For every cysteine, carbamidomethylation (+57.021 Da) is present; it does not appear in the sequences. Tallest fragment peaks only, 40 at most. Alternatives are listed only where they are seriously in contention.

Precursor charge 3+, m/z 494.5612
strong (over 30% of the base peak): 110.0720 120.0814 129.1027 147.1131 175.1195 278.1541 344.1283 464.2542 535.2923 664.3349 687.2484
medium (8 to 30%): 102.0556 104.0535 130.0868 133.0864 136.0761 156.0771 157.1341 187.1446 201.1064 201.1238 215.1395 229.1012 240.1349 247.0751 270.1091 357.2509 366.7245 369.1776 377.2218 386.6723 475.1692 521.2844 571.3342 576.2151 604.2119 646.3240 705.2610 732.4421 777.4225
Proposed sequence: PMDMETIEASVMK (confidence 0.99)
Explained intensity: 67%
From protein: Pyruvate dehydrogenase E1 component subunit beta, mitochondrial (PDHB, P11177)
Location: 273-285
Fragment annotation: imm. E (102.06), imm. M (104.05), y1-H2O (129.10), y1-NH3 (130.09), y1 (147.11), internal-TI-CO (187.14), a2 (201.11), internal-TI (215.14), b2 (229.10), internal-MD (247.08), y2 (278.15), b3 (344.13), y3 (377.22), y4 (464.25), b4 (475.17), y5 (535.29), a5 (576.22), b5 (604.21), y6-H2O (646.32), y6 (664.33), b6-H2O (687.25), b6 (705.26), y7 (777.42)

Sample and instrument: Sample: Homo sapiens. Conditions of this sample: material: kidney tissue; method: LC-MS/MS, Q Exactive HF. The peptides come from proteins digested with trypsin. Fragment ions were generated by HCD.